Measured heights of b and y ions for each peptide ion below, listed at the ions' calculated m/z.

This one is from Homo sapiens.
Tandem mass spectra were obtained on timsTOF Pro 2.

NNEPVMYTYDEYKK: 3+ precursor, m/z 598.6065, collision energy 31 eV
m_z=275.2078 | intensity=999 | ion=y2; m_z=358.1357 | intensity=546 | ion=b3
m_z=438.2711 | intensity=433 | ion=y3; m_z=555.2611 | intensity=381 | ion=y8²⁺
m_z=567.3137 | intensity=113 | ion=y4; m_z=682.3406 | intensity=412 | ion=y5
m_z=685.2974 | intensity=155 | ion=b6; m_z=718.8420 | intensity=876 | ion=y11²⁺
m_z=845.4039 | intensity=422 | ion=y6; m_z=946.4517 | intensity=546 | ion=y7
m_z=1109.5150 | intensity=216 | ion=y8; m_z=1240.5554 | intensity=103 | ion=y9
m_z=1339.6239 | intensity=103 | ion=y10; m_z=1436.6766 | intensity=371 | ion=y11

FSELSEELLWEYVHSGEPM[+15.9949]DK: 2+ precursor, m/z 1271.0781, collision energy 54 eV
m_z=364.1503 | intensity=681 | ion=b3; m_z=477.2344 | intensity=999 | ion=b4
m_z=506.2279 | intensity=447 | ion=y4; m_z=635.2705 | intensity=458 | ion=y5
m_z=692.2920 | intensity=540 | ion=y6; m_z=693.3090 | intensity=141 | ion=b6
m_z=779.3240 | intensity=270 | ion=y7; m_z=822.3516 | intensity=153 | ion=b7
m_z=916.3829 | intensity=341 | ion=y8; m_z=935.4357 | intensity=306 | ion=b8
m_z=1048.5198 | intensity=458 | ion=b9; m_z=1178.5146 | intensity=235 | ion=y10
m_z=1307.5573 | intensity=129 | ion=y11; m_z=1606.7206 | intensity=705 | ion=y13

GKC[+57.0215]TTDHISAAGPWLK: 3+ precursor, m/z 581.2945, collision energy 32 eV
m_z=415.2320 | intensity=557 | ion=y8²⁺; m_z=446.2762 | intensity=143 | ion=y3
m_z=447.2020 | intensity=143 | ion=b4; m_z=457.2134 | intensity=999 | ion=b8²⁺
m_z=500.7295 | intensity=500 | ion=b9²⁺; m_z=536.2480 | intensity=143 | ion=b10²⁺
m_z=540.3035 | intensity=785 | ion=y10²⁺; m_z=543.3289 | intensity=871 | ion=y4
m_z=548.2497 | intensity=699 | ion=b5; m_z=600.2773 | intensity=171 | ion=b12²⁺
m_z=600.3504 | intensity=328 | ion=y5; m_z=663.2767 | intensity=999 | ion=b6
m_z=671.3875 | intensity=400 | ion=y6; m_z=698.8646 | intensity=671 | ion=y13²⁺
m_z=742.4246 | intensity=371 | ion=y7; m_z=800.3356 | intensity=314 | ion=b7
m_z=829.4567 | intensity=699 | ion=y8; m_z=913.4196 | intensity=942 | ion=b8
m_z=942.5407 | intensity=314 | ion=y9; m_z=1194.6266 | intensity=357 | ion=y11
m_z=1199.5474 | intensity=614 | ion=b12; m_z=1295.6743 | intensity=157 | ion=y12

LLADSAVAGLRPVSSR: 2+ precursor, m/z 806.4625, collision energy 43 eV
m_z=500.2715 | intensity=159 | ion=b5; m_z=545.3042 | intensity=634 | ion=y5
m_z=571.3086 | intensity=174 | ion=b6; m_z=670.3770 | intensity=444 | ion=b7
m_z=701.4053 | intensity=396 | ion=y6; m_z=741.4141 | intensity=222 | ion=b8
m_z=798.4356 | intensity=365 | ion=b9; m_z=942.5479 | intensity=999 | ion=y9
m_z=1041.6163 | intensity=159 | ion=y10; m_z=1067.6207 | intensity=650 | ion=b11
m_z=1199.6855 | intensity=159 | ion=y12; m_z=1314.7124 | intensity=793 | ion=y13
m_z=1437.8060 | intensity=333 | ion=b15

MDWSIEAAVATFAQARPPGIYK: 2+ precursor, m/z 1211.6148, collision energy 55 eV
m_z=433.1540 | intensity=354 | ion=b3; m_z=1003.4553 | intensity=774 | ion=b9
m_z=1029.5840 | intensity=870 | ion=y9; m_z=1175.5402 | intensity=902 | ion=b11
m_z=1247.6896 | intensity=774 | ion=y11; m_z=1518.8428 | intensity=419 | ion=y14
m_z=1589.8799 | intensity=999 | ion=y15

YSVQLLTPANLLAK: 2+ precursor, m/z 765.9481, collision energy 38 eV
m_z=218.1499 | intensity=65 | ion=y2; m_z=251.1026 | intensity=65 | ion=b2
m_z=331.2340 | intensity=269 | ion=y3; m_z=350.1711 | intensity=153 | ion=b3
m_z=444.3181 | intensity=121 | ion=y4; m_z=478.2296 | intensity=407 | ion=b4
m_z=558.3610 | intensity=80 | ion=y5; m_z=591.3137 | intensity=58 | ion=b5
m_z=629.3981 | intensity=230 | ion=y6; m_z=704.3978 | intensity=235 | ion=b6
m_z=726.4509 | intensity=999 | ion=y7; m_z=805.4454 | intensity=165 | ion=b7
m_z=827.4985 | intensity=517 | ion=y8; m_z=902.4982 | intensity=24 | ion=b8
m_z=940.5826 | intensity=412 | ion=y9; m_z=973.5353 | intensity=58 | ion=b9
m_z=1053.6666 | intensity=444 | ion=y10; m_z=1181.7252 | intensity=298 | ion=y11
m_z=1313.7463 | intensity=56 | ion=b12; m_z=1367.8257 | intensity=68 | ion=y13

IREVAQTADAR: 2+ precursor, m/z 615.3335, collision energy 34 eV
m_z=246.1561 | intensity=413 | ion=y2; m_z=361.1830 | intensity=839 | ion=y3
m_z=399.2350 | intensity=360 | ion=b3; m_z=533.2678 | intensity=839 | ion=y5
m_z=569.3406 | intensity=173 | ion=b5; m_z=661.3264 | intensity=546 | ion=y6
m_z=697.3992 | intensity=999 | ion=b6; m_z=732.3635 | intensity=306 | ion=y7
m_z=798.4468 | intensity=333 | ion=b7; m_z=831.4319 | intensity=160 | ion=y8
m_z=869.4839 | intensity=839 | ion=b8; m_z=960.4745 | intensity=626 | ion=y9
m_z=984.5109 | intensity=653 | ion=b9; m_z=1055.5480 | intensity=866 | ion=b10

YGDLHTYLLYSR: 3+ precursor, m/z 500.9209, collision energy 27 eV
m_z=262.1510 | intensity=100 | ion=y2; m_z=425.2143 | intensity=999 | ion=y3
m_z=526.7798 | intensity=490 | ion=y8²⁺; m_z=538.2984 | intensity=500 | ion=y4
m_z=583.3218 | intensity=427 | ion=y9²⁺; m_z=586.2620 | intensity=109 | ion=b5
m_z=620.3058 | intensity=627 | ion=b10²⁺; m_z=651.3824 | intensity=227 | ion=y5
m_z=669.3461 | intensity=118 | ion=y11²⁺; m_z=687.3097 | intensity=300 | ion=b6
m_z=814.4457 | intensity=527 | ion=y6; m_z=850.3730 | intensity=182 | ion=b7
m_z=915.4935 | intensity=272 | ion=y7; m_z=1052.5524 | intensity=209 | ion=y8
m_z=1165.6365 | intensity=363 | ion=y9

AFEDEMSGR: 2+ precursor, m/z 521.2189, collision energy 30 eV
m_z=232.1404 | intensity=276 | ion=y2; m_z=319.1725 | intensity=125 | ion=y3
m_z=450.2129 | intensity=329 | ion=y4; m_z=579.2555 | intensity=519 | ion=y5
m_z=694.2825 | intensity=999 | ion=y6; m_z=823.3251 | intensity=859 | ion=y7
m_z=970.3935 | intensity=166 | ion=y8

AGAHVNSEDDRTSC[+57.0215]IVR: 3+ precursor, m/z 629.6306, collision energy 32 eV
m_z=337.1619 | intensity=94 | ion=b4; m_z=436.2303 | intensity=236 | ion=b5
m_z=446.2451 | intensity=535 | ion=y7²⁺; m_z=503.7585 | intensity=999 | ion=y8²⁺
m_z=561.2720 | intensity=291 | ion=y9²⁺; m_z=634.3341 | intensity=220 | ion=y5
m_z=726.3308 | intensity=417 | ion=y12²⁺; m_z=775.8650 | intensity=850 | ion=y13²⁺